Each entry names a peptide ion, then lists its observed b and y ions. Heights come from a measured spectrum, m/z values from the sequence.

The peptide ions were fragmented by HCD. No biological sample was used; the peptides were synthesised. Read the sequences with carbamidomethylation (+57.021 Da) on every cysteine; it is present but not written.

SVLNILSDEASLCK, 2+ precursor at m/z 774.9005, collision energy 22
147.113 <50>(y1)  187.108 <180>(b2)
300.192 <100>(b3)  307.143 <120>(y2)
414.235 <220>(b4)  420.228 <50>(y3)
507.260 <160>(y4)  527.319 <360>(b5)
568.287 <10>(y10(2+))  578.297 <60>(y5)
625.308 <40>(y11(2+))  640.403 <140>(b6)
681.850 <320>(y12(2+))  707.339 <60>(y6)
727.435 <30>(b7)  822.366 <180>(y7)
842.462 <20>(b8)  909.398 <730>(y8)
971.504 <20>(b9)  1022.482 <1000>(y9)
1042.542 <50>(b10)  1129.573 <30>(b11)
1135.566 <200>(y10)  1242.658 <10>(b12)
1249.609 <270>(y11)  1362.693 <100>(y12)
1402.688 <20>(b13)

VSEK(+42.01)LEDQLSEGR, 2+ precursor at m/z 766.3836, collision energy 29
175.119 <20>(y1)  187.108 <60>(b2)
232.140 <190>(y2)  316.150 <20>(b3)
361.183 <140>(y3)  448.215 <410>(y4)
486.256 <220>(b4)  561.299 <190>(y5)
599.340 <80>(b5)  608.812 <170>(y10(2+))
673.333 <60>(y11(2+))  689.358 <240>(y6)
716.849 <50>(y12(2+))  728.383 <30>(b6)
804.385 <450>(y7)  843.409 <30>(b7)
933.427 <1000>(y8)  971.468 <30>(b8)
1046.511 <860>(y9)  1084.552 <30>(b9)
1216.617 <230>(y10)  1345.659 <70>(y11)
1432.691 <40>(y12)

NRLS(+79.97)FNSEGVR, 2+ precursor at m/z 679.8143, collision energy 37
175.119 <1000>(y1)  271.151 <400>(b2)
331.209 <690>(y3)  384.235 <220>(b3)
547.283 <200>(y5)  661.326 <340>(y6)
808.395 <400>(y7)

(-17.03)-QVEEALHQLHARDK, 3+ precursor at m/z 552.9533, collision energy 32
147.113 <70>(y1)  211.108 <380>(b2)
262.140 <30>(y2)  313.672 <90>(y5(2+))
340.150 <310>(b3)  370.214 <40>(y6(2+))
418.241 <70>(y3)  434.243 <220>(y7(2+))
469.193 <230>(b4)  489.278 <280>(y4)
502.773 <950>(y8(2+))  540.230 <110>(b5)
559.315 <630>(y9(2+))  584.791 <30>(b10(2+))
594.833 <1000>(y10(2+))  626.337 <330>(y5)
659.355 <820>(y11(2+))  698.360 <20>(b12(2+))
723.876 <510>(y12(2+))  739.421 <240>(y6)
755.873 <60>(b13(2+))  790.373 <30>(b7)
867.480 <280>(y7)  918.432 <70>(b8)
1004.538 <80>(y8)  1031.516 <30>(b9)

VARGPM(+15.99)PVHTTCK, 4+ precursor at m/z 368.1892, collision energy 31
147.113 <180>(y1)  171.113 <20>(b2)
192.621 <40>(b4(2+))  241.148 <40>(b5(2+))
307.143 <390>(y2)  323.652 <540>(y5(2+))
363.192 <100>(b7(2+))  373.187 <40>(y6(2+))
384.235 <90>(b4)  408.191 <340>(y3)
421.713 <270>(y7(2+))  433.881 <80>(y11(3+))
457.560 <850>(y12(3+))  509.239 <730>(y4)
531.779 <20>(b10(2+))  572.268 <50>(y10(2+))
646.298 <1000>(y5)  725.376 <200>(b7)
745.366 <140>(y6)  842.419 <240>(y7)